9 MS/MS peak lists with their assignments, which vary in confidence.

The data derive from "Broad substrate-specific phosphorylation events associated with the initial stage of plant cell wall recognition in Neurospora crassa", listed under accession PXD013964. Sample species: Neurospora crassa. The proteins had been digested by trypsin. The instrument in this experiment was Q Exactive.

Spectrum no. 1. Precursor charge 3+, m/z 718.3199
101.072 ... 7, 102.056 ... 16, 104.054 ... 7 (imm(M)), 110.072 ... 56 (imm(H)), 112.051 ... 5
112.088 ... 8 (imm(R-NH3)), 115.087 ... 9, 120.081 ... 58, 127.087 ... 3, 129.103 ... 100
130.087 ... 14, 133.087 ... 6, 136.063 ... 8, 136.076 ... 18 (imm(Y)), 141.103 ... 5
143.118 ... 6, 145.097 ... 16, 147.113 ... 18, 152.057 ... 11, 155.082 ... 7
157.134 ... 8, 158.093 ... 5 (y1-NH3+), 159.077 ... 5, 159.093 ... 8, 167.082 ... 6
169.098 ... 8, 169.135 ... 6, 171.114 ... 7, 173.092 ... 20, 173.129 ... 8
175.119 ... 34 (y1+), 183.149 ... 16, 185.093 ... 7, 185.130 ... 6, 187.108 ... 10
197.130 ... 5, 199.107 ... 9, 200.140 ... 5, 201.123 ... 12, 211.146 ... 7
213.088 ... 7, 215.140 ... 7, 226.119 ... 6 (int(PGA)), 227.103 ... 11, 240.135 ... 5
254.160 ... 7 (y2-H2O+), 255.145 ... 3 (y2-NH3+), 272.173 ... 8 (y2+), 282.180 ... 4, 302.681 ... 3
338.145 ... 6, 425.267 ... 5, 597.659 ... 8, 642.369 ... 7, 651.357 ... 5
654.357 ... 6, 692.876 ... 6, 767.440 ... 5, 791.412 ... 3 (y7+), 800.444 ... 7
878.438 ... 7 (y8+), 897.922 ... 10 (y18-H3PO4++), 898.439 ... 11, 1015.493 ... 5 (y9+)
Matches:
1) KMPGAGGHYS(+79.97)AHSSTMSLPR at M+1: 0.50
2) KMPGAGGHY(+79.97)SAHSSTMSLPR at M+1: 0.30
3) none of these: 0.20
The fragments leave the site open.

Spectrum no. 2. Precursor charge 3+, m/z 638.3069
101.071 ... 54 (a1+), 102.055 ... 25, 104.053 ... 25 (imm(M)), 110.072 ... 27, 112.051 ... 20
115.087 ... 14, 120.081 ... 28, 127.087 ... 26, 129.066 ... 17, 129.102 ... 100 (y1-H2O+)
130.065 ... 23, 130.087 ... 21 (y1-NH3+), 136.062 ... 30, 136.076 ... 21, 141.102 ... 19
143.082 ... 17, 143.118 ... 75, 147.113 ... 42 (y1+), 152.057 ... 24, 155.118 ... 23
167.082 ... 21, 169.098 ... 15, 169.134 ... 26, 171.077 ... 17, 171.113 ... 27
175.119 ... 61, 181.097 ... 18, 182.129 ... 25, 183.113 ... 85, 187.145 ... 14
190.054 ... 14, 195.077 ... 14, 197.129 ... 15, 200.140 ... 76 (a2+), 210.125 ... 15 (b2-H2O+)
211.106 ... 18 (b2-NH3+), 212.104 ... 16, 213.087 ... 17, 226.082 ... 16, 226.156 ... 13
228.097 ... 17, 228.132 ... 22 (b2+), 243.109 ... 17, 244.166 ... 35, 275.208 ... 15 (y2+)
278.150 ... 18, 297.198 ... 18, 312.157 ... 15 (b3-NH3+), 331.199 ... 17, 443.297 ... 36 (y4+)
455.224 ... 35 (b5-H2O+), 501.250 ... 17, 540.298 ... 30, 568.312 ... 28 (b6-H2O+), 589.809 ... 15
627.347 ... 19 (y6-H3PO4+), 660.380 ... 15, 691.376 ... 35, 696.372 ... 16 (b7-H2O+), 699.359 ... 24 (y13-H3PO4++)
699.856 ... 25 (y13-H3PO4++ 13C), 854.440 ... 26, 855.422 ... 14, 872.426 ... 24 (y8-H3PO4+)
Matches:
1) QVTSGIQNLNMDS(+79.97)PAKK at M+2: 0.85
2) none of these: 0.15
Share of listed intensity explained: 36%
Cleavages seen: 4 of 16

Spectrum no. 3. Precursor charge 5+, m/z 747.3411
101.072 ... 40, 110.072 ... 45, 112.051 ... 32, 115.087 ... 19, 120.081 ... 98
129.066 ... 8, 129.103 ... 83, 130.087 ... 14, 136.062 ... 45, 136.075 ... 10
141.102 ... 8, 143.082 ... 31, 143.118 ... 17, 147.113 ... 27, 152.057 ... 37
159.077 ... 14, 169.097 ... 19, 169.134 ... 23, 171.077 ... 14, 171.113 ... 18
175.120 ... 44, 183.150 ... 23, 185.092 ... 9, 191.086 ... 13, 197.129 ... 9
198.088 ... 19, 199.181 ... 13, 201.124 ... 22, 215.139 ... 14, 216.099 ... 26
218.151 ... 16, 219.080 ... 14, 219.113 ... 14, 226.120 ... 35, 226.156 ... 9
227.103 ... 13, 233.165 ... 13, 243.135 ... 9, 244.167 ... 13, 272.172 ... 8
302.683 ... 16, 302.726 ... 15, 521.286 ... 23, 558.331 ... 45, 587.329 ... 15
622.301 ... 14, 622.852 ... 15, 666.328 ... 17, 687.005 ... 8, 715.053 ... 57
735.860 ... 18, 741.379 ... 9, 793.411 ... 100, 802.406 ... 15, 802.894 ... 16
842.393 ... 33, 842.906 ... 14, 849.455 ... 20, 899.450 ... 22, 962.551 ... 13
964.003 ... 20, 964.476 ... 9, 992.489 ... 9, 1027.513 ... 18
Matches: unknown

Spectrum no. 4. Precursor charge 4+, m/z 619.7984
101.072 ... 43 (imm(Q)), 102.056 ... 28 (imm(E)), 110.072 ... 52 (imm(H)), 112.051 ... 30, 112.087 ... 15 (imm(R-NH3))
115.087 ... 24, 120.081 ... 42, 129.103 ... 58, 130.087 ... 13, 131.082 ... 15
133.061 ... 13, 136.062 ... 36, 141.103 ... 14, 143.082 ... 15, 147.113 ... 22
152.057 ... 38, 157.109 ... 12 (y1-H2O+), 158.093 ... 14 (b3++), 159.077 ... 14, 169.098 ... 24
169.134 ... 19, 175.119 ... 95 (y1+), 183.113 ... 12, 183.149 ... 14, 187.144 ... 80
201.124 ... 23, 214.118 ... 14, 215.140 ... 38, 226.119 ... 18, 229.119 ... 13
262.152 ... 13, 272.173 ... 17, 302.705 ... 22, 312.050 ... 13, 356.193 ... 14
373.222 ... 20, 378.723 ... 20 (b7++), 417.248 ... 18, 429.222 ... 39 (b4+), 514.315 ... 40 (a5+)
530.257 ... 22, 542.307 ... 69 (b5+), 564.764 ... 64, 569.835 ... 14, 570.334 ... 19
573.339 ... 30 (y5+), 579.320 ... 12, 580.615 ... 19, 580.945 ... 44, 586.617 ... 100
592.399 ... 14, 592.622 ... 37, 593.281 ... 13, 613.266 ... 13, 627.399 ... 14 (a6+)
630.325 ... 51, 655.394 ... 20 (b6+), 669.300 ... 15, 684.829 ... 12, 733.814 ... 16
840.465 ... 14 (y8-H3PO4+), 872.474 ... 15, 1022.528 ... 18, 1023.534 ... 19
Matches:
1) RSANLITPQDSSHEPTS(+79.97)PTSLR at M+2: 0.35
2) RSANLIT(+79.97)PQDSSHEPTSPTSLR at M+2: 0.15
3) RSANLITPQDSSHEPT(+79.97)SPTSLR at M+2: 0.10
4) none of these: 0.40
The fragments leave the site open.

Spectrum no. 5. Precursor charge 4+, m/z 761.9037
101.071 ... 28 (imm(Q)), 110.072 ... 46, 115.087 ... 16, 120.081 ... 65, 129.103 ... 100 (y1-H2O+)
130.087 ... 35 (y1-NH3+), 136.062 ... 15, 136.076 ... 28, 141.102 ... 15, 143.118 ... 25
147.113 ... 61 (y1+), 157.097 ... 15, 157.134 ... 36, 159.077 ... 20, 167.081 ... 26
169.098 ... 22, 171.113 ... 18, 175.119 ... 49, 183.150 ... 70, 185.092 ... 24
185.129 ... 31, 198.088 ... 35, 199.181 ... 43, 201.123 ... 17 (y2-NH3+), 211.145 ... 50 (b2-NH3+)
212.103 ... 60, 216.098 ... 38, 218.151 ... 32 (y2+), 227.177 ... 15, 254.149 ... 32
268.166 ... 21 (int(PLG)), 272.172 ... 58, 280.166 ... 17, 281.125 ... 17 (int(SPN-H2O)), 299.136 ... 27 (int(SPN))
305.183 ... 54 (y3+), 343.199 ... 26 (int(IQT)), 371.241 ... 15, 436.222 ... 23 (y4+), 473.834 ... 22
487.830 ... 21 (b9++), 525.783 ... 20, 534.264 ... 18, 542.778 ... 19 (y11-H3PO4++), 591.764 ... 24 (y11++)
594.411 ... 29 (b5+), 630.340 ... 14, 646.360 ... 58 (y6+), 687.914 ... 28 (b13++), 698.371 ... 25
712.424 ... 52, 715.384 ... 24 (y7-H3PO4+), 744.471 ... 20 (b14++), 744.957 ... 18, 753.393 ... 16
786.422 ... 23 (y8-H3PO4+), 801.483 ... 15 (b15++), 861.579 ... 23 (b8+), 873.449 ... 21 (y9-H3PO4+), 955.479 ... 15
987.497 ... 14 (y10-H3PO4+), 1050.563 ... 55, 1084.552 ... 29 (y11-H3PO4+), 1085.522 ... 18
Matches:
1) VKRPIPLGIQTNGINTASPNSAS(+79.97)PLMSAK at M+2: 0.95
Share of listed intensity explained: 43%
Cleavages seen: 12 of 28

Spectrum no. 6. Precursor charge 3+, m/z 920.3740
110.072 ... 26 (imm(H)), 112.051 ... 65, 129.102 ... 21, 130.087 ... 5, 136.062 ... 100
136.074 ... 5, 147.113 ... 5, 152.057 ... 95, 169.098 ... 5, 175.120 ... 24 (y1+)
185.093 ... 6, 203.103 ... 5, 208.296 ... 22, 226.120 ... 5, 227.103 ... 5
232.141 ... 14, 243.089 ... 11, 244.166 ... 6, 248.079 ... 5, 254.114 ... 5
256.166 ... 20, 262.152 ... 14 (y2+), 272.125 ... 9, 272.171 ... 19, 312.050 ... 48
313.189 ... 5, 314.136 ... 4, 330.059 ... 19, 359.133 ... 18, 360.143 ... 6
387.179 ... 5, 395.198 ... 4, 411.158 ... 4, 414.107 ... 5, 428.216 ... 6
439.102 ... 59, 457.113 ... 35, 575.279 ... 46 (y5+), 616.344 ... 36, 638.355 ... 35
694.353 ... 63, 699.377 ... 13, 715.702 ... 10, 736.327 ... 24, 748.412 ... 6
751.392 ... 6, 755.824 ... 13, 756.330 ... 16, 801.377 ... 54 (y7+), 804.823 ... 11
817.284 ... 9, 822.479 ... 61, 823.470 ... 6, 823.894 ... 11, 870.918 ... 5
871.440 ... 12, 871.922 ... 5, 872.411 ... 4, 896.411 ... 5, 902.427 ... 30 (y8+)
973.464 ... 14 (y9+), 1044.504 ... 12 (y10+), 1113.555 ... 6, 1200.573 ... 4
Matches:
1) S(+79.97)SHTAASVTEDNDATM(+15.99)AATPEPSESR at M+1: 0.45
2) S(+79.97)SHTAASVTEDN(+0.98)DATM(+15.99)AATPEPSESR: 0.20
3) SS(+79.97)HTAASVTEDNDATM(+15.99)AATPEPSESR at M+1: 0.10
4) SSHT(+79.97)AASVTEDNDATM(+15.99)AATPEPSESR at M+1: 0.05
5) none of these: 0.20

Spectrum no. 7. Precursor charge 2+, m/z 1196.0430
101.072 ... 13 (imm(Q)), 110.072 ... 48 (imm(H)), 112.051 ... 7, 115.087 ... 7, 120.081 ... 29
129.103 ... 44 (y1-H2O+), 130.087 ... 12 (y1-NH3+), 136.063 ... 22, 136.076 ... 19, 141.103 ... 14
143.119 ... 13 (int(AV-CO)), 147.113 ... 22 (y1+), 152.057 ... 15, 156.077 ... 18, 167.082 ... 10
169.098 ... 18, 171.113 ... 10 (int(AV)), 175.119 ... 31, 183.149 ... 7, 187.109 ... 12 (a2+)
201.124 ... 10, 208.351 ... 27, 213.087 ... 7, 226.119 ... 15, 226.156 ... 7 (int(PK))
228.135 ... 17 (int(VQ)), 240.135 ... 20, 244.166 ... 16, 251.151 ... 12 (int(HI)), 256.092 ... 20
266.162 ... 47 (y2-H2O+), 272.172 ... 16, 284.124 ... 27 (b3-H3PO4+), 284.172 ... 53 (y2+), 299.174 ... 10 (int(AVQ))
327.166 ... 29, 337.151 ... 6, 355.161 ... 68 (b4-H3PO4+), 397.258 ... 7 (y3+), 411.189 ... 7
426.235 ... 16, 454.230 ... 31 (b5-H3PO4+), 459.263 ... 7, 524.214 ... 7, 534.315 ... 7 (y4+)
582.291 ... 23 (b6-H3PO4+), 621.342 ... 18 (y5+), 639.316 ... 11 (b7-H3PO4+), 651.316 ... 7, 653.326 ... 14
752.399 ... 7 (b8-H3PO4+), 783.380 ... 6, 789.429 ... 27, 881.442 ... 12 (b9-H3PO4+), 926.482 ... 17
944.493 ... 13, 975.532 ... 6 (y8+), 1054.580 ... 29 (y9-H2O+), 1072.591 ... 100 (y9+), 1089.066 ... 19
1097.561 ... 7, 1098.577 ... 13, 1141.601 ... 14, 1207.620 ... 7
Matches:
1) VDS(+79.97)AVQGLEATS(+79.97)PPKESHIHK at M+1: 0.95
Share of listed intensity explained: 55%
Cleavages seen: 7 of 20

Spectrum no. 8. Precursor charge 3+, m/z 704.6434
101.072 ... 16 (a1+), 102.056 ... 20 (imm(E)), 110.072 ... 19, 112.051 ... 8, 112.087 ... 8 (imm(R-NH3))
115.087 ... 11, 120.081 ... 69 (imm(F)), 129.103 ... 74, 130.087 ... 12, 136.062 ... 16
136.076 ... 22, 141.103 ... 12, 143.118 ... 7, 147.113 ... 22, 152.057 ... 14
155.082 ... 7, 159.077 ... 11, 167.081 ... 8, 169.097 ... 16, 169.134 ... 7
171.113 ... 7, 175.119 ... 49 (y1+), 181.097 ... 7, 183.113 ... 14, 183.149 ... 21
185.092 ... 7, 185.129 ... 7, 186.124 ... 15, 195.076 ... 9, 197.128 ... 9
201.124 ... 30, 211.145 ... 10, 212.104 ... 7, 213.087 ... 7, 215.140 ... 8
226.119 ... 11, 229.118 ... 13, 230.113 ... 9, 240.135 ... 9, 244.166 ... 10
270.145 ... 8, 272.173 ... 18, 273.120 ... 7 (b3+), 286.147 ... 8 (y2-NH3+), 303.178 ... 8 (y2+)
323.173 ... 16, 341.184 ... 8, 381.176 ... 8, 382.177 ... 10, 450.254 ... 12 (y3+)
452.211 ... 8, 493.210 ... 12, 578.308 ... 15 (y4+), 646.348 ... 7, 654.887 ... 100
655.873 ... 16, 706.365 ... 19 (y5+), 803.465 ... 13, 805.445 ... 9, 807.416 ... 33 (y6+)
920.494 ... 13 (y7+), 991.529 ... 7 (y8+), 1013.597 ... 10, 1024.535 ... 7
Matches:
1) QGSLT(+79.97)GES(+79.97)LSALTQQFQR at M+1: 0.35
2) QGSLT(+79.97)GESLS(+79.97)ALTQQFQR at M+1: 0.25
3) QGSLTGES(+79.97)LS(+79.97)ALTQQFQR at M+1: 0.20
4) QGS(+79.97)LTGES(+79.97)LSALTQQFQR at M+1: 0.05
The fragments leave the site open.

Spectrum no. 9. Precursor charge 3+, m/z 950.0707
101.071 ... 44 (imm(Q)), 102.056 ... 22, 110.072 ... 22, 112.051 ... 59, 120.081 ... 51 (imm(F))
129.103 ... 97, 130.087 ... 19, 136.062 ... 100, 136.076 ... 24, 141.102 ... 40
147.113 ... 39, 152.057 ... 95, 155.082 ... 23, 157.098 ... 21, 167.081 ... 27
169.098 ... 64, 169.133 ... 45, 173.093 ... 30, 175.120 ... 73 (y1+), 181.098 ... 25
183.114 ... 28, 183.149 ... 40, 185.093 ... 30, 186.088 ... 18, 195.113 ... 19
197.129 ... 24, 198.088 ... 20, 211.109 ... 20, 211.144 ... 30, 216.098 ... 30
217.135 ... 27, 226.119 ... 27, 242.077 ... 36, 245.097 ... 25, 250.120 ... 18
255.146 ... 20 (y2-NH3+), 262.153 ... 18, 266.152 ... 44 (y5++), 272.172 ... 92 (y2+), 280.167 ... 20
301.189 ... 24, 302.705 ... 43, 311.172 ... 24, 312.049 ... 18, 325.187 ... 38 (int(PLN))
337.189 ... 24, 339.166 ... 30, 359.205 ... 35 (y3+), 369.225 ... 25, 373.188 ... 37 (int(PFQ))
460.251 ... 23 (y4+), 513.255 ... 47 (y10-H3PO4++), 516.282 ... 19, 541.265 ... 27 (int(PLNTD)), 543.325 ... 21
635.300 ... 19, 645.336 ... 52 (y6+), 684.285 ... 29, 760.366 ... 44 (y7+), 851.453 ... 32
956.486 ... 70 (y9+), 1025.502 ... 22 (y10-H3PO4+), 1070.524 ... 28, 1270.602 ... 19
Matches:
1) M(+15.99)SPLNTDSSPFQSSPMS(+79.97)PVDNATSPR at M+2: 0.75
2) MS(+79.97)PLNTDSSPFQSSPM(+15.99)SPVDNATSPR at M+2: 0.05
3) none of these: 0.20
The fragments leave the site open.